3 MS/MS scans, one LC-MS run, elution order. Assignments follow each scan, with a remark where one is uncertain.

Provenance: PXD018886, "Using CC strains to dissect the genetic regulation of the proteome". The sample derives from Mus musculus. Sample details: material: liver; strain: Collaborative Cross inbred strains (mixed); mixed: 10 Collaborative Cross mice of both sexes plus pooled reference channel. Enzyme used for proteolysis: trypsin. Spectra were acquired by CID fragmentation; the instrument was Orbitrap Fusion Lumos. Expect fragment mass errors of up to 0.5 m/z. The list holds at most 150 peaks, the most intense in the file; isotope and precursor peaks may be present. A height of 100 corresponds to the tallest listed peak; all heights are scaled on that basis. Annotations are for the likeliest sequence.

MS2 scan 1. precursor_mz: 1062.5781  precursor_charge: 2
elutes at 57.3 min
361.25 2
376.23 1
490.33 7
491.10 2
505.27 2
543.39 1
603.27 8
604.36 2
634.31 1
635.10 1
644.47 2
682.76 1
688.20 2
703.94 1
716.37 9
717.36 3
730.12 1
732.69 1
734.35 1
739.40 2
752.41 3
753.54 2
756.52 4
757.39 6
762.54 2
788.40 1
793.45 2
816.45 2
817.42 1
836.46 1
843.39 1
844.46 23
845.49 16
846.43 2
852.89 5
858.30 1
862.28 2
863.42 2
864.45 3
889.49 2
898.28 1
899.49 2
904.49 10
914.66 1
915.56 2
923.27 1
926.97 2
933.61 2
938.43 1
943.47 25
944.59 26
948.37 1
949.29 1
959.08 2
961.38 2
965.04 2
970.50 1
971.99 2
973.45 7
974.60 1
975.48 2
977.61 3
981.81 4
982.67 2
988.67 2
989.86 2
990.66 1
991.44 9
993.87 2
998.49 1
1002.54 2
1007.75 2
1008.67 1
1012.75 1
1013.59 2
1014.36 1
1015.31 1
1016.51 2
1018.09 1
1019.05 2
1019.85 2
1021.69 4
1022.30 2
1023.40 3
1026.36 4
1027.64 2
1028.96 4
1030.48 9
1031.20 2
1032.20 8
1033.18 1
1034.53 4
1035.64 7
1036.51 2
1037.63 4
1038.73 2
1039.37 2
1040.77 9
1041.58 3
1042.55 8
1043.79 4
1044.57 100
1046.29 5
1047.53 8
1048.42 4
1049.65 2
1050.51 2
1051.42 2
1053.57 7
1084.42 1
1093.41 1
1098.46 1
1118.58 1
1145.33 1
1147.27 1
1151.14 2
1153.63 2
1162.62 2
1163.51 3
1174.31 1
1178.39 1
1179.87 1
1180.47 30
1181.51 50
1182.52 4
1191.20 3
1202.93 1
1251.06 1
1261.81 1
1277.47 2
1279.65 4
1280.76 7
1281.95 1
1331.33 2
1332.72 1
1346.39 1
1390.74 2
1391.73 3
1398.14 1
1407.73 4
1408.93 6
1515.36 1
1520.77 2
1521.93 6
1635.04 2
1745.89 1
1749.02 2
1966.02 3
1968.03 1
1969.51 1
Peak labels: y8 (1180.47), b6 (943.47), b5 (844.46), b4 (716.37), b3 (603.27), b2 (490.33), y9 (1279.65), y6 (1026.36), y10 (1407.73), b4 iso1 (717.36), y8-17 (1163.51), b3 iso1 (604.36), a6 (915.56), y11 (1520.77)
Ranked matches:
1. (tmt)-MEIIQVPGYTQEEK(tmt) with an M+1 precursor | very strong
Chemical formula: C89[13C]8H157N19[15N]2O29S | Bonds covered: 6 of 13 | Protein: Lon protease homolog 2, peroxisomal (Lonp2, Q9DBN5) | Protein positions: 505-518 | Measured neutral mass: 2123.142 Da (M+1 peak)

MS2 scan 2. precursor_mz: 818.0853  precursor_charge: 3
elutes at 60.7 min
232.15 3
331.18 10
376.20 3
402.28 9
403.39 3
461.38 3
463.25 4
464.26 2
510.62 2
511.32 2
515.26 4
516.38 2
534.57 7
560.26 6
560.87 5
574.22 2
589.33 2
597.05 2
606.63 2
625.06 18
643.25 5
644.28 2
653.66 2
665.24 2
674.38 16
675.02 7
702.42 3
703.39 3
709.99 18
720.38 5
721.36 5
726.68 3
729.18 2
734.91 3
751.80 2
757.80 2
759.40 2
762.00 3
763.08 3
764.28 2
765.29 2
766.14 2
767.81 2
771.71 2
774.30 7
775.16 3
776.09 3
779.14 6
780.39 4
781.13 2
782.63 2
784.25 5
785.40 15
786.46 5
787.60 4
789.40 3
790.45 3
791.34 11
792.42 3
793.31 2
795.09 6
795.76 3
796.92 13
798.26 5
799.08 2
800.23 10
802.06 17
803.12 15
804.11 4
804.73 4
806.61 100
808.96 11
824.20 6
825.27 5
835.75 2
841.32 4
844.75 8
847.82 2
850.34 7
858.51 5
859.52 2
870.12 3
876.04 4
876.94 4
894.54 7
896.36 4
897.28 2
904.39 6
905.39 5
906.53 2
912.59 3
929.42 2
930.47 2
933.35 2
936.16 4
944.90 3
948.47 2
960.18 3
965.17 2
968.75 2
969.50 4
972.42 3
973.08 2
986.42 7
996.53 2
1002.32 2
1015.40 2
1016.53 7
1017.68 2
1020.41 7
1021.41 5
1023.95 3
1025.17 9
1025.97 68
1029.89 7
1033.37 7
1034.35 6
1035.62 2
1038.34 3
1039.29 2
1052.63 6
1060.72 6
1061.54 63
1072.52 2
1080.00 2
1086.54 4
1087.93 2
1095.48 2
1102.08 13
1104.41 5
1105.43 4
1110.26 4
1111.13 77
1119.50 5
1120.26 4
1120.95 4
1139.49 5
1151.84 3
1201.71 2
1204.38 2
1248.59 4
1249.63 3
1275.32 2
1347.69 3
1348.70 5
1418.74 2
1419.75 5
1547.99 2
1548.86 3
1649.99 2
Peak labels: b16^2 (1025.97), b11^2 (709.99), b9^2 (625.06), b10^2 (674.38), y7-18 (785.40), y3 (331.18), y4 (402.28), b7 (1020.41), y9 (1033.37), b5 (824.20), y7-18 iso1 (786.46), y6 (643.25), y10 (1104.41), b7 iso1 (1021.41), b8 (1119.50), y5 (515.26), y10 iso1 (1105.43), b9 (1248.59), b9 iso1 (1249.63), b10 (1347.69), y2 (232.15), y4 iso1 (403.39), b11 (1418.74), y6 iso1 (644.28)
Ranked matches:
1. (tmt)-QYSTDPVVEVAETC(cam)QLAVGR with an M+1 precursor | strong
2. (tmt)-Q(deam)YSTDPVVEVAETC(cam)QLAVGR | very weak
The 1 Da shift has two readings: isotope or deamidation.
Chemical formula: C102[13C]4H172N27[15N]O36S | Bonds covered: 11 of 19 | Protein: Deoxyhypusine hydroxylase (Dohh, Q99LN9) | Protein positions: 109-128 | Measured neutral mass: 2451.234 Da (M+1 peak)

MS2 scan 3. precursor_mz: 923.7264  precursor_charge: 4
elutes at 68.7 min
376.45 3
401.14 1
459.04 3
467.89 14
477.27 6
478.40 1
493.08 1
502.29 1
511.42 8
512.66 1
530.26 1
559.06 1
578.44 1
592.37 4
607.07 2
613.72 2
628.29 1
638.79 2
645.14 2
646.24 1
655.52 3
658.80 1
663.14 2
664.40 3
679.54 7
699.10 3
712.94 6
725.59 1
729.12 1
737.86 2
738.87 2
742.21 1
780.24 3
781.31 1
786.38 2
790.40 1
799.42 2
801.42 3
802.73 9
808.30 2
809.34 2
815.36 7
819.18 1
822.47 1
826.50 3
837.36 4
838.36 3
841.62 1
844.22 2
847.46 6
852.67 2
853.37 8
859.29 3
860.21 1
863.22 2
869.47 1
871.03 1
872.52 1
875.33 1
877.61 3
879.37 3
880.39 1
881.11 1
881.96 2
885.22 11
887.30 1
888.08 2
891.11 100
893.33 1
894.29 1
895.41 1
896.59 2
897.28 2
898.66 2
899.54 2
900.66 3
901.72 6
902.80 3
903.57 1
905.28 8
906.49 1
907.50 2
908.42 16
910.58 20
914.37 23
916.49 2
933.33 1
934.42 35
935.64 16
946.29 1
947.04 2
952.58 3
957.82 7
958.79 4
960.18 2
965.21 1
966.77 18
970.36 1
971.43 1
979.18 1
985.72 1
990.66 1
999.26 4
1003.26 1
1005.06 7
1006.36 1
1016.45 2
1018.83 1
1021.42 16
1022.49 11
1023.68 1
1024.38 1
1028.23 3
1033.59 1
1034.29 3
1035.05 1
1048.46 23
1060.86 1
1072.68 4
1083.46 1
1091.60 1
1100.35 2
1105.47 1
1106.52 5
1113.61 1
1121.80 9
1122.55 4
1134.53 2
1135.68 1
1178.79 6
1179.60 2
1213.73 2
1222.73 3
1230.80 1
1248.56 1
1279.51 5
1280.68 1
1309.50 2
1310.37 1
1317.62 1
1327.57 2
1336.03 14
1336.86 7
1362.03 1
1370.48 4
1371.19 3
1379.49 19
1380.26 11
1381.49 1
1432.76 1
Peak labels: b21^3 (891.11), y7 (934.42), b16^2 (1048.46), b22^2 (1379.49), b15^2 (966.77), y8 (1021.42), b21^2 (1336.03), y7^2 (467.89), y8 iso1 (1022.49), b17^2 (1121.80), b12^2 (802.73), y8^2 (511.42), y4 (679.54), y2 (477.27), b18^2 (1178.79), y6 (837.36), y3 (592.37), b5 (801.42), y1 (376.45), b6 (898.66), b6 iso1 (899.54), y2 iso1 (478.40)
Ranked matches:
1. (tmt)-HALHIPQEATFENTLYFNSNLSPGTSDTK(tmt) with an M+1 precursor | moderate
2. (tmt)-HALHIPQEATFEN(deam)TLYFNSNLSPGTSDTK(tmt) | very weak
3. (tmt)-HALHIPQEATFENTLYFNSN(deam)LSPGTSDTK(tmt) | very weak
The 1 Da shift has two readings: isotope or deamidation.
Protein: Macrophage mannose receptor 1 (Mrc1, Q61830) | Protein positions: 1414-1442 | Measured neutral mass: 3690.876 Da (M+1 peak)